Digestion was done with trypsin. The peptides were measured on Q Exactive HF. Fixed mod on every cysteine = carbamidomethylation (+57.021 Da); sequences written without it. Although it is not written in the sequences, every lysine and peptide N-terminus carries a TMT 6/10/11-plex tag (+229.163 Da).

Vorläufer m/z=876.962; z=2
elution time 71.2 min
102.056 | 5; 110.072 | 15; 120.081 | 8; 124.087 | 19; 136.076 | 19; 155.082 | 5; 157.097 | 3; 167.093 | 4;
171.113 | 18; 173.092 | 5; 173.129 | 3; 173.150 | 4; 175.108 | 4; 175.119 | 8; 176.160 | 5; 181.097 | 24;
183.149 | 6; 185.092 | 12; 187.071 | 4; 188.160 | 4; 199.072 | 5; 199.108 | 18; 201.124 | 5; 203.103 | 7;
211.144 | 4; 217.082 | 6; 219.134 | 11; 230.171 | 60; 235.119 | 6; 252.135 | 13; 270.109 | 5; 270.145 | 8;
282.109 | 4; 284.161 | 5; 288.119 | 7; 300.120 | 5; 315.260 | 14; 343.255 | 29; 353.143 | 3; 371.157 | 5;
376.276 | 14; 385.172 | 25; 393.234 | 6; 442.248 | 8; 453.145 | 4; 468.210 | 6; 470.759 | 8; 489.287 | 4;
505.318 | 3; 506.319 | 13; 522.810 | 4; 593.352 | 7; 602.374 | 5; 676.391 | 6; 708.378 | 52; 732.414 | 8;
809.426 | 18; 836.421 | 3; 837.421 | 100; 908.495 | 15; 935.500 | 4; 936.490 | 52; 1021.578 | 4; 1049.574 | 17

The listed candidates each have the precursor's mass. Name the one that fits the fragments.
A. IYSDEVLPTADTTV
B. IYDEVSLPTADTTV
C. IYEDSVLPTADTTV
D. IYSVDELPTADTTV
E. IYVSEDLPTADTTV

A, namely IYSDEVLPTADTTV. Matching b and y ions: 8 for A, 5 for B, 6 for C, 6 for D and 5 for E.

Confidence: 0.99
Peak annotations: 219.13 y2, 343.26 b1, 506.32 b2, 593.35 b3, 708.38 b4, 837.42 b5, 936.49 b6, 1049.57 b7, 201.12 y2-H2O, 315.26 a1, 809.43 a5, 908.50 a6, 1021.58 a7, 155.08 int(TA-H2O), 171.11 int(PT-CO), 173.09 int(TA), 175.11 int(TT-CO), 181.10 int(PT-H2O), 183.15 int(LP-CO), 185.09 int(TT-H2O), 187.07 int(AD), 199.07 int(DT-H2O), 199.11 int(PT), 203.10 int(TT), 211.14 int(LP), 217.08 int(DT), 252.14 int(PTA-H2O), 270.11 int(TAD-H2O), 270.15 int(PTA), 288.12 int(TAD), 385.17 int(PTAD), 102.06 E immonium, 136.08 Y immonium, 230.17 cleaved tag